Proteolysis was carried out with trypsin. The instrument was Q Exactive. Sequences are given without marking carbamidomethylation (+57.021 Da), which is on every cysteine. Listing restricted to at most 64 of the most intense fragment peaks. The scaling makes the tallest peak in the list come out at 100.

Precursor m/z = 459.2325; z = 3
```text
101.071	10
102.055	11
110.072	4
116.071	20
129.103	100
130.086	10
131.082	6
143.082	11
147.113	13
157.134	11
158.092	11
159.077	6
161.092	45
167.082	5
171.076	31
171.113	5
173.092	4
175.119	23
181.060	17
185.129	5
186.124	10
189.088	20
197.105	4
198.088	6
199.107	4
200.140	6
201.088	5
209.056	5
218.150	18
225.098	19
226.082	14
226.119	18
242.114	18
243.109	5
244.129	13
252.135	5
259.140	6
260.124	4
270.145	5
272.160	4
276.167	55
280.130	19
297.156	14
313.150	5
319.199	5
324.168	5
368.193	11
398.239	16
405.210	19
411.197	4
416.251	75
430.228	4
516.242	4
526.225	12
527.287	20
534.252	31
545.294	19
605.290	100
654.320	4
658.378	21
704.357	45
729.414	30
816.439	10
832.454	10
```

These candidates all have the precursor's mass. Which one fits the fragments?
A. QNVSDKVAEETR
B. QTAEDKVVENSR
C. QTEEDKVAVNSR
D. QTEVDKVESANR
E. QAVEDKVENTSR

A - QNVSDKVAEETR. Looking at matched b and y ions, we get 8 for A, 1 for B, 1 for C, 1 for D and 1 for E.

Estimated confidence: almost certain
Explained peaks: 175.12 y1, 276.17 y2, 405.21 y3, 534.25 y4, 605.29 y5, 704.36 y6, 832.45 y7, 243.11 b2, 158.09 y1-NH3, 259.14 y2-NH3, 516.24 y4-H2O, 225.10 b2-H2O, 226.08 b2-NH3, 324.17 b3-H2O, 411.20 b4-H2O, 526.23 b5-H2O, 654.32 b6-H2O, 101.07 a1, 430.23 int. VSDK, 102.06 imm(E)